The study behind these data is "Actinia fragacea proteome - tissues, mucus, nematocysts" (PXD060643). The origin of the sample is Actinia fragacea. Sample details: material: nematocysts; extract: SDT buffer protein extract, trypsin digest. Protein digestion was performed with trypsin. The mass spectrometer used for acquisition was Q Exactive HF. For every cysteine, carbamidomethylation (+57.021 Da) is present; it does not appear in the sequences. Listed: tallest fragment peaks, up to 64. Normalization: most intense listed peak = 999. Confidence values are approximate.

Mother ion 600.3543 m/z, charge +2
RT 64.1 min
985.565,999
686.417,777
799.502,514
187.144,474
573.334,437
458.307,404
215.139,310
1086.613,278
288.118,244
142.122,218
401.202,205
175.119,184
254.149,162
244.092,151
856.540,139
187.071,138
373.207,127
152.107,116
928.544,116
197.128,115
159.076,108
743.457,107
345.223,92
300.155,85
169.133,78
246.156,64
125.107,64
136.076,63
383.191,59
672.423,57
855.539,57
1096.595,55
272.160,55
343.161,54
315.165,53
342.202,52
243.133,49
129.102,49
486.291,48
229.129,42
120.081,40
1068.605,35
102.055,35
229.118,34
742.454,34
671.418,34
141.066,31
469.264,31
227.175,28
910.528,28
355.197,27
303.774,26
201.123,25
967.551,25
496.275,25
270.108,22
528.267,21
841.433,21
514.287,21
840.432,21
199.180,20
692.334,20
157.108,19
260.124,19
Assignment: LTGEILDIVAR 99%
Modifications: none; Monoisotopic mass: 1198.6921 Da; Precursor error: +1.6 ppm; Bonds covered: 10 of 10; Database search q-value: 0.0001; Protein match: Flotillin-1-like (LOC116308665, A0A6P8JF55); Location: 395-405
Peaks accounted for:
ion	m/z
y1	175.119
y2	246.156
y3	345.223
y4	458.307
y5	573.334
y6	686.417
y7	799.502
y8	928.544
y9	985.565
y10	1086.613
b2	215.139
b3	272.160
b4	401.202
b5	514.287
y1-H2O	157.108
y2-NH3	229.129
y8-H2O	910.528
y9-H2O	967.551
y10-H2O	1068.605
b2-H2O	197.128
b3-H2O	254.149
b4-H2O	383.191
b5-H2O	496.275
a2	187.144
a4	373.207
a5	486.291
int(TG-H2O)	141.066
int(TG)	159.076
int(IL-CO)	199.180
int(LD-CO)	201.123
int(IL)	227.175
int(LD)	229.118
int(EI)	243.133
int(TGE-H2O)	270.108
int(TGE)	288.118
int(GEI)	300.155
int(ILD)	342.202
imm. E	102.055
Looks chimeric with: DAGVIAGINVLR [z=2] - b2 187.071, b3 244.092, b4 343.161, y6 671.418, y7 742.454, y8 855.539